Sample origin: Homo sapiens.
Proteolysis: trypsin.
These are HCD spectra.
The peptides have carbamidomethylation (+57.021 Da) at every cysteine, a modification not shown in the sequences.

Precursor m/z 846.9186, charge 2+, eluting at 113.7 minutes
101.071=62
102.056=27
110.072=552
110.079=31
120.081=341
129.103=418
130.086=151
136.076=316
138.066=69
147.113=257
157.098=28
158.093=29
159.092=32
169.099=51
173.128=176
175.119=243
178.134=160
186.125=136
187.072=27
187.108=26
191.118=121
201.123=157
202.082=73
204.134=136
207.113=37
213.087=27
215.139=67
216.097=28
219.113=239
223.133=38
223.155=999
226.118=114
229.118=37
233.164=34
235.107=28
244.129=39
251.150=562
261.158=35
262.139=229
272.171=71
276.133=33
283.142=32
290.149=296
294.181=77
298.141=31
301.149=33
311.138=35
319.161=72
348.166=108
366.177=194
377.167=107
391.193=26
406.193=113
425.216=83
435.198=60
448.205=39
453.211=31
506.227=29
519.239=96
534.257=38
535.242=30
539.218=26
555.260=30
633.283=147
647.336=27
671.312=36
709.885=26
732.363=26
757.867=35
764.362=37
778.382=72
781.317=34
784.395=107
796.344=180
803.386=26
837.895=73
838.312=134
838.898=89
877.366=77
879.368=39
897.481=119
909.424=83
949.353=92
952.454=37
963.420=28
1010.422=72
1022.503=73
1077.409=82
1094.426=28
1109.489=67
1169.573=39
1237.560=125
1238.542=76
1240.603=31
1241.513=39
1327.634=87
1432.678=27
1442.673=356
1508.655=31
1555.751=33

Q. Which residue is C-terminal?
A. Lysine [K].

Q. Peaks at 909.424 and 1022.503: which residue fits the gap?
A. Observed difference: 113.079. Matching residue: leucine or isoleucine (L/I). Residue mass: 113.084.

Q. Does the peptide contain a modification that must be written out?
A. Yes: deamidation on N3.

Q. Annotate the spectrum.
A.
147.113	y1 +K
262.139	y2 +D
377.167	y3 +D
448.205	y4 +A
519.239	y5 +A
633.283	y6 +N
796.344	y7 +Y
909.424	y8 +I
1022.503	y9 +L
1169.573	y10 +F
1240.603	y11 +A
1327.634	y12 +S
1442.673	y13 +N(deam)
1555.751	y14 +I
778.382	y14^2+
251.150	b2 +HI
366.177	b3 +N(deam)
453.211	b4 +S
671.312	b6 +AF
784.395	b7 +L
897.481	b8 +I
129.103	y1-H2O
130.086	y1-NH3
244.129	y2-H2O
348.166	b3-H2O
435.198	b4-H2O
506.227	b5-H2O
223.155	a2
425.216	a4
837.895	precursor-H2O^2+
187.072	int AD
191.118	int AF-CO
201.123	int IN(deam)-CO
219.113	int AF
229.118	int IN(deam)
233.164	int FL-CO
261.158	int FL
391.193	int IYN
110.072	imm(H)
120.081	imm(F)
136.076	imm(Y)

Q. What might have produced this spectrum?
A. {"HIN(deam)SAFLIYNAADDK": "secure"}